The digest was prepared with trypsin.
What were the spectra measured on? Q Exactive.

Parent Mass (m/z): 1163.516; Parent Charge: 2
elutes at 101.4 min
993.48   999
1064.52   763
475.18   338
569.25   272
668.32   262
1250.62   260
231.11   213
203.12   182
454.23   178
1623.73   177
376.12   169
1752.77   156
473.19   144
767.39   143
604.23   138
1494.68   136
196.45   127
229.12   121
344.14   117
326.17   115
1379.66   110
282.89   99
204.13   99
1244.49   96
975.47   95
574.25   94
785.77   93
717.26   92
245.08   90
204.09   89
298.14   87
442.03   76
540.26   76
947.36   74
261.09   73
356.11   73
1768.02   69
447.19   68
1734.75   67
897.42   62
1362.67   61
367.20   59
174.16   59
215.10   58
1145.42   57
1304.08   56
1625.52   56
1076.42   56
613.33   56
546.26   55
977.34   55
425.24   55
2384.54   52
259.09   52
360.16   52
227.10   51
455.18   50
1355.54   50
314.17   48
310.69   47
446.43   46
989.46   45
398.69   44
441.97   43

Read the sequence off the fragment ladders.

At charge 2+, a precursor m/z of 1163.516 gives a neutral mass of 2325.017 Da.

In the y series, reading runs from the C-terminus and begins at water plus a proton (19.018):
y2 204.13: +185.11 = a gap that could be G + K
y3 367.20: +163.07 = Y
y4 454.23: +87.03 = S
y5 569.25: +115.02 = D
y6 668.32: +99.07 = V
y7 767.39: +99.07 = V
y9 993.48: +226.09 = a gap that could be E + P
y10 1064.52: +71.04 = A
y12 1250.62: +186.10 = a gap that could be S + V
y13 1379.66: +129.04 = E
y14 1494.68: +115.02 = D
y15 1623.73: +129.05 = E
y16 1752.77: +129.04 = E
From the final y ion to the whole peptide (MH+): 573.25 = residues left unassigned

The b series goes from the N-terminus, and its starting value is a proton (1.007):
b2 231.11: +230.10 = a gap that could be E + T, or M + V
b3 360.16: +129.05 = E
b4 475.18: +115.02 = D
b5 574.25: +99.07 = V
b ion 947.36: +373.11 = residues left unassigned

That gives (230.10 Da)EDVEEDE(186.10 Da)A(226.09 Da)VVDSY(185.11 Da); these steps do not settle the rest.

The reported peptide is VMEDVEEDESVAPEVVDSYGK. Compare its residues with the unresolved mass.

230.10 = VM (calculated 230.109)
186.10 = SV (calculated 186.100)
226.09 = PE (calculated 226.095)
185.11 = GK (calculated 185.116)
Calculated mass 2325.021 Da; observed 2325.017 Da.

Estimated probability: 99%
Interpreted peaks: y9 993.48; y10 1064.52; b4 475.18; y5 569.25; y6 668.32; y12 1250.62; b2 231.11; a2 203.12; y4 454.23; y15 1623.73; MED internal 376.12; y16 1752.77; EDVE internal 473.19; y7 767.39; y14 1494.68; VE internal 229.12; EDV internal 344.14; PEV internal 326.17; y13 1379.66; y2 204.13; b11-H2O 1244.49; y9-H2O 975.47; b5 574.25; ED internal 245.08; APE internal 298.14; PEVVD internal 540.26; b8 947.36; ME internal 261.09; a4 447.19; y16-H2O 1734.75; y3 367.20; DV internal 215.10; b10-H2O 1145.42; a5 546.26; PEVV internal 425.24; EE internal 259.09; b3 360.16; PE internal 227.10; VVD internal 314.17